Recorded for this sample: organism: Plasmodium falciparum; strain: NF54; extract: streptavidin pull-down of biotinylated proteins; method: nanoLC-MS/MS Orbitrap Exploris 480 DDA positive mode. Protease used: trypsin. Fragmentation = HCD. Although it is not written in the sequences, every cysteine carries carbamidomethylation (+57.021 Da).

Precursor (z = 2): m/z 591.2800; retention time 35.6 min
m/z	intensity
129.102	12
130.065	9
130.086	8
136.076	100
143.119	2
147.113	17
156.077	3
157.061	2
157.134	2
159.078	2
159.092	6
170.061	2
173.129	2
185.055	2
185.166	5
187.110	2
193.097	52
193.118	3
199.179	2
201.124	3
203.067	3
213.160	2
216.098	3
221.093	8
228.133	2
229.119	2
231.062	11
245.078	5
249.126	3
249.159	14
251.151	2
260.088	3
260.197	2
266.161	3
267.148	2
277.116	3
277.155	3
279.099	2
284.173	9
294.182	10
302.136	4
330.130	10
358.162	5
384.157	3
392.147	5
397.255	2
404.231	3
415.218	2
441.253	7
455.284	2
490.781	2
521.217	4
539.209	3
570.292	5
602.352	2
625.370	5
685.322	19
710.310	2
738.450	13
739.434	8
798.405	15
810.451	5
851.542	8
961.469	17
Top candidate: GYYIDEFFK
Match confidence: secure, 99%
Elemental formula: C59H76N10O16
Calculated monoisotopic mass: 1180.5441 Da
Explained intensity: 62%
Bonds covered: 7 of 8
Order not shown by the fragments: G1-Y2
Fragment matches: y1-18 129.102, y1-17 130.086, immonium Y 136.076, y1 147.113, a2 193.097, int(ID-28) 201.124, b2 221.093, int(ID) 229.119, int(DE) 245.078, y2-17 277.155, y2 294.182, int(IDE) 358.162, b3 384.157, int(DEF) 392.147, y3 441.253, y4 570.292, y5 685.322, y6 798.405, y7 961.469